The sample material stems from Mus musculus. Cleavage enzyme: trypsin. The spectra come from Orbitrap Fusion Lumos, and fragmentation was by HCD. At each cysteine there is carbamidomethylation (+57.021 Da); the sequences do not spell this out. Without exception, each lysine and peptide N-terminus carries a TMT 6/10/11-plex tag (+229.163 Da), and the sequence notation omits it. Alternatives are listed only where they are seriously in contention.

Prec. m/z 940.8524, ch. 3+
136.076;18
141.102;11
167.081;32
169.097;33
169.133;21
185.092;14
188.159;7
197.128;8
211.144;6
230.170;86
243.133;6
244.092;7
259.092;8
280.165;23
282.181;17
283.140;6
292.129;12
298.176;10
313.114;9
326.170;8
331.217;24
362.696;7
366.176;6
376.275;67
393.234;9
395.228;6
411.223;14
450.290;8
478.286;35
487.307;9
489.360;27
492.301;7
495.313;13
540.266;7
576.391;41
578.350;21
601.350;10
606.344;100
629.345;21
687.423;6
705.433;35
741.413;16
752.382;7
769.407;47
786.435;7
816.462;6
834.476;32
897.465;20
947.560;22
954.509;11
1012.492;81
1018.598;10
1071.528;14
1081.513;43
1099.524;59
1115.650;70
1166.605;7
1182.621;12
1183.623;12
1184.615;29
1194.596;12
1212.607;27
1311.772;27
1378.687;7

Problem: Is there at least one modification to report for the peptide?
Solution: No reportable modification.

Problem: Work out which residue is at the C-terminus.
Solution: Lysine (K)

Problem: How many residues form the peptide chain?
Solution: It contains 21 residues.

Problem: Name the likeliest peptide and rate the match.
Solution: TFQYQDSLPSLPVPALEESLK
Estimated confidence: 99%

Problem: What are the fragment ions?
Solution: 136.076 immonium Y | 141.102 PA-CO internal | 167.081 PS-H2O internal | 169.097 PA internal | 169.133 PV-CO internal | 185.092 PS internal | 197.128 PV internal | 211.144 LP internal | 230.170 tag ion | 243.133 LE internal | 244.092 QD internal | 259.092 EE internal | 280.165 SLP-H2O internal | 282.181 PAL internal | 292.129 QY internal | 298.176 SLP internal | 331.217 b1 | 376.275 y1 | 395.228 PSLP internal | 411.223 PALE internal | 450.290 a2 | 478.286 b2 | 489.360 y2 | 540.266 PALEE internal | 576.391 y3 | 578.350 a3 | 606.344 b3 | 687.423 y4-H2O | 705.433 y4 | 741.413 a4 | 752.382 b4-NH3 | 769.407 b4 | 816.462 y5-H2O | 834.476 y5 | 897.465 b5 | 947.560 y6 | 1012.492 b6 | 1018.598 y7 | 1071.528 a7 | 1081.513 b7-H2O | 1099.524 b7 | 1115.650 y8 | 1184.615 a8 | 1194.596 b8-H2O | 1212.607 b8 | 1311.772 y10 | 1378.687 b10-H2O

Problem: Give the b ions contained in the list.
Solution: b1, b2, b3, b4, b5, b6, b7 and b8.

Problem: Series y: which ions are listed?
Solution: y1, y2, y3, y4, y5, y6, y7, y8 and y10.